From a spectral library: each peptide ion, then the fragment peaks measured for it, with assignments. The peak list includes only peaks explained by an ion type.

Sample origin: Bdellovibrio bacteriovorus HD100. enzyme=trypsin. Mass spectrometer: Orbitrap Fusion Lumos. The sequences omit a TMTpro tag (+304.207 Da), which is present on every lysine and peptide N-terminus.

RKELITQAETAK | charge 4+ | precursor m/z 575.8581
230.113 3 int. TQ
261.682 5 y2²⁺
305.214 8 cleaved tag
312.207 4 y3²⁺
341.559 5 b3³⁺
379.253 5 b4³⁺
450.632 13 b6³⁺
451.320 100 y1
493.316 57 b7³⁺
516.995 43 b8³⁺
522.357 80 y2
560.009 84 b9³⁺
571.603 20 prec-NH3⁴⁺
593.691 23 b10³⁺
616.404 10 b5-NH3²⁺
623.405 65 y3
624.918 15 b5²⁺
666.931 10 b6-NH3²⁺
675.443 24 b6²⁺
739.471 57 b7²⁺
752.445 19 y4
774.988 35 b8²⁺
823.485 17 y5
831.001 7 b9-NH3²⁺
839.508 31 b9²⁺
881.025 5 b10-H2O²⁺
890.037 8 b10²⁺
How sure: secure, 99%